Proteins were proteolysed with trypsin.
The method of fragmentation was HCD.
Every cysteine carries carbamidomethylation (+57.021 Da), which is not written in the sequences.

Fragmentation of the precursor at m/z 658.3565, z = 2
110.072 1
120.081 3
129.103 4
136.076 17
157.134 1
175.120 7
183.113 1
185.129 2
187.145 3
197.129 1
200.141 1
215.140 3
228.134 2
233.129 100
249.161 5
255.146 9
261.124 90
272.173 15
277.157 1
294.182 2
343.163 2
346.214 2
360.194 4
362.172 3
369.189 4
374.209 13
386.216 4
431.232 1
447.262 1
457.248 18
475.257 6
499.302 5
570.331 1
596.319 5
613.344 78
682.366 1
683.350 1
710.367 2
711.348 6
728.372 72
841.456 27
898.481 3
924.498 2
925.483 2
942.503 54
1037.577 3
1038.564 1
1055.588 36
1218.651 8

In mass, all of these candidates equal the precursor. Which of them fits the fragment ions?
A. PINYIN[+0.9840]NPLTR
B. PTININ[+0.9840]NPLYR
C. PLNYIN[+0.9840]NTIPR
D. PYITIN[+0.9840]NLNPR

Select D (PYITIN[+0.9840]NLNPR).

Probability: 0.99
Identified fragments: y(1)+ at 175.120 | y(2)+ at 272.173 | y(3)+ at 386.216 | y(4)+ at 499.302 | y(5)+ at 613.344 | y(6)+ at 728.372 | y(7)+ at 841.456 | y(8)+ at 942.503 | y(9)+ at 1055.588 | y(10)+ at 1218.651 | b(2)+ at 261.124 | b(3)+ at 374.209 | b(4)+ at 475.257 | y(2)-NH3+ at 255.146 | y(3)-NH3+ at 369.189 | y(5)-NH3+ at 596.319 | y(6)-NH3+ at 711.348 | y(8)-H2O+ at 924.498 | y(8)-NH3+ at 925.483 | y(9)-H2O+ at 1037.577 | y(9)-NH3+ at 1038.564 | b(4)-H2O+ at 457.248 | b(5)-H2O+ at 570.331 | a(2)+ at 233.129 | a(3)+ at 346.214 | a(4)+ at 447.262 | internal-IT-CO at 187.145 | internal-IT-H2O at 197.129 | internal-NL-CO at 200.141 | internal-IT at 215.140 | internal-NL at 228.134 | internal-YI-CO at 249.161 | internal-YI at 277.157 | internal-IN[+0.9840]N at 343.163 | Imm-Y at 136.076